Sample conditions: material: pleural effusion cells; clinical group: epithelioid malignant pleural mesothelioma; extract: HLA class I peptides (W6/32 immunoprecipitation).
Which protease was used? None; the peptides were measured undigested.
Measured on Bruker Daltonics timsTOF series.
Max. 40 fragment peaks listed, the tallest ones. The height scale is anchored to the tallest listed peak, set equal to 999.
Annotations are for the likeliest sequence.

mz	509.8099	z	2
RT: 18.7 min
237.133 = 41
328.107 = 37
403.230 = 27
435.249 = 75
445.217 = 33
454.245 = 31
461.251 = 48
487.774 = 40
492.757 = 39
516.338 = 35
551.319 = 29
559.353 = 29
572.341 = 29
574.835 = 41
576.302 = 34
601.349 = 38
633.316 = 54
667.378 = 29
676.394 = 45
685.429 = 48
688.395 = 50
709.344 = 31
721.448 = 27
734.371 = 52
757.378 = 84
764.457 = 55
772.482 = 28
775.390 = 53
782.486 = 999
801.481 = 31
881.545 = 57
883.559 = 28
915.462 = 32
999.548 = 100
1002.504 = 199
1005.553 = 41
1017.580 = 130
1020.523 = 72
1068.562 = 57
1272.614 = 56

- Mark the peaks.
  y7 = 782.49; y8 = 881.55; y6 = 685.43; b2 = 237.13; y5 = 572.34

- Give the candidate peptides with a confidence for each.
  1) HVPLGVIQR | high, 90%
2) HVIQRLRP | very low, 5%

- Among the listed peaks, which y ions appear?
  y5, y6, y7 and y8.

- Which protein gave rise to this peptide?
  Lipid droplet-regulating VLDL assembly factor AUP1 (AUP1, Q9Y679), residues 310 to 318.